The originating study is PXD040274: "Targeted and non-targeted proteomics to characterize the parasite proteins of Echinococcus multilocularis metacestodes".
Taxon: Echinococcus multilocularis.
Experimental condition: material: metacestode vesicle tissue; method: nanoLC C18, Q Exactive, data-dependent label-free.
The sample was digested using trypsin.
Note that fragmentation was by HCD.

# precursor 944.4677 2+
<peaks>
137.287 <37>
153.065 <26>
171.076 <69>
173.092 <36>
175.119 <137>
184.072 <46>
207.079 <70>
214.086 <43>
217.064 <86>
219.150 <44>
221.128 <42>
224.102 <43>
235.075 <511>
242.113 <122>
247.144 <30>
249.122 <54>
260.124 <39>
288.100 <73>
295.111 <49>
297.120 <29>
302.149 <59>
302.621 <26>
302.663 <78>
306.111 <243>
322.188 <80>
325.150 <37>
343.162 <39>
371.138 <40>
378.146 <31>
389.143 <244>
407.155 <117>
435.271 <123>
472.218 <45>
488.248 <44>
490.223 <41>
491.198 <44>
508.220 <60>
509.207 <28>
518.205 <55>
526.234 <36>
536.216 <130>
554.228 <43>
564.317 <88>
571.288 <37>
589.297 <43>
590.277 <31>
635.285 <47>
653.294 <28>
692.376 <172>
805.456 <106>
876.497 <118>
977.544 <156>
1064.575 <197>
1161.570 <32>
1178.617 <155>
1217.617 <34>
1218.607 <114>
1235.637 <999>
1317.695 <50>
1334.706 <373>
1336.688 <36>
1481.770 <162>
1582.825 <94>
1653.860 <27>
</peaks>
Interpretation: M(ox)SATFVGNSTAIQELFR
Chance of being right: 0.99
Modified residues: oxidation on M1; Molecular formula: C82H130N22O27S; Precursor mass error: +0.6 ppm; Cleavages seen: 15 of 16; Protein match: Tubulin beta-2 chain (TUB-2, Q9NFZ6); Position in protein: 363-379; Order not fixed by the main ion series: M1-S2
Matched peaks:
ion	m/z
b2-CH4SO	171.08
AT internal	173.09
y1	175.12
a2	207.08
b2-H2O	217.06
FV-CO internal	219.15
TF-CO internal	221.13
b2	235.08
b3-CH4SO	242.11
FV internal	247.14
TF internal	249.12
SAT internal	260.12
b3-H2O	288.10
b3	306.11
y2	322.19
b4-CH4SO	343.16
y3	435.27
a5	526.23
b5-H2O	536.22
b5	554.23
y4	564.32
b6-CH4SO	589.30
b6-H2O	635.29
b6	653.29
y5	692.38
y6	805.46
y7	876.50
y8	977.54
y9	1064.58
y10	1178.62
y11-H2O	1217.62
y11-NH3	1218.61
y11	1235.64
y12	1334.71
y13	1481.77
y14	1582.83
y15	1653.86